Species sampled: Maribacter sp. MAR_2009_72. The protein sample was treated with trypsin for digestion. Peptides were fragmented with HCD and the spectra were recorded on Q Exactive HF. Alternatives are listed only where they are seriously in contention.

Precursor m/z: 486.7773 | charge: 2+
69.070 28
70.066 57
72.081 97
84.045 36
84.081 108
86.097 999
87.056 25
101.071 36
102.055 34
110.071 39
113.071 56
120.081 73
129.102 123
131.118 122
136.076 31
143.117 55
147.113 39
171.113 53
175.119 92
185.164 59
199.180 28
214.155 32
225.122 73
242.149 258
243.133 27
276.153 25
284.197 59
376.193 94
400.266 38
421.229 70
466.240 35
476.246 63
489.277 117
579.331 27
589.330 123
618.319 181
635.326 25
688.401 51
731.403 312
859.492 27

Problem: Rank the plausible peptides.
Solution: IQIELGSGR
Confidence in the match: confident

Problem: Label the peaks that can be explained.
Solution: y1 at 175.119, y4 at 376.193, y5 at 489.277, y6 at 618.319, y7 at 731.403, b2 at 242.149, y8-H2O²⁺ at 421.229, b2-NH3 at 225.122, a2 at 214.155, internal-LG-CO at 143.117, internal-LG at 171.113, internal-IE at 243.133, Imm-E-H2O at 84.045, Imm-L/I at 86.097, Imm-Q at 101.071, Imm-E at 102.055

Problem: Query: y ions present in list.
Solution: y1, y4, y5, y6 and y7.

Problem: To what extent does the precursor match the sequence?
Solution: The theoretical value, m/z 486.7773, yields a relative error of +0.1 ppm.